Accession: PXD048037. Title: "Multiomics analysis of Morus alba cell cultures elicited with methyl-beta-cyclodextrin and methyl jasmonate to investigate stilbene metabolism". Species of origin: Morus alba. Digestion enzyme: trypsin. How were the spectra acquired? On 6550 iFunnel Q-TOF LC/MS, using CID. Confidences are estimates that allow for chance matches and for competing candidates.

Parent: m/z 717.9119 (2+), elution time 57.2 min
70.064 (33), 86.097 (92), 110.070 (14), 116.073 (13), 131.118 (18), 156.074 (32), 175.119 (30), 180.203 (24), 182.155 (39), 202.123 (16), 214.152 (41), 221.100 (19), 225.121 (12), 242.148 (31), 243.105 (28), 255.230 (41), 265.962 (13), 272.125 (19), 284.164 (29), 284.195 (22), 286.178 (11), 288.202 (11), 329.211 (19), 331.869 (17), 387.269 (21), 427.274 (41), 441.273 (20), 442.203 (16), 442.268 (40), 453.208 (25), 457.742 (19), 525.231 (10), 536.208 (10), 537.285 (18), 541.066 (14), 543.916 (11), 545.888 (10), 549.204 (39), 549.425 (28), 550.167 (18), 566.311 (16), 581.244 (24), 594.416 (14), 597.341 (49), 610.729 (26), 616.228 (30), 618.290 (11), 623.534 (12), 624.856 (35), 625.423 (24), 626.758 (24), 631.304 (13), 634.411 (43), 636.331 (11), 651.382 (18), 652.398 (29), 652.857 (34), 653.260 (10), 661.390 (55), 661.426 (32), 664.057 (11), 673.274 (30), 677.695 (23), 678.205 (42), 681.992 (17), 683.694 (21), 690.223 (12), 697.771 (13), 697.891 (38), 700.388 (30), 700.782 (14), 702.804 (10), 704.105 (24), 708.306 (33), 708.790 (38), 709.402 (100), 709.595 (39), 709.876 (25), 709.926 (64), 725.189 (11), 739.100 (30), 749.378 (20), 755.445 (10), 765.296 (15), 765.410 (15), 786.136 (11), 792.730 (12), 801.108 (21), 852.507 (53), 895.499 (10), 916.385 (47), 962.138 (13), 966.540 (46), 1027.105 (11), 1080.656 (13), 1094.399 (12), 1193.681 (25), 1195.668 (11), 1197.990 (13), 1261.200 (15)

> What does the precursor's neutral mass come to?
1433.809 Da, calculated as (m/z − 1.00728) × 2.

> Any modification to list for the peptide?
Modifications to report: none.

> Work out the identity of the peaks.
mz,ion
175.119,y1
288.202,y2
387.269,y3
652.398,y5
852.507,y7
966.540,y8
1193.681,y10
597.341,y10²⁺
242.148,b2
652.857,y11-NH3²⁺
225.121,b2-NH3
214.152,a2
709.402,p-NH3²⁺
86.097,imm. L/I
110.070,imm. H

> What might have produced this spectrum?
  IQNLNSLQHVLR, high, 99%

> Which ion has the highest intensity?
m/z 709.402, ion p-NH3²⁺, the whole peptide after loss of ammonia.

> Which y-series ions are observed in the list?
y1, y2, y3, y5, y7, y8 and y10.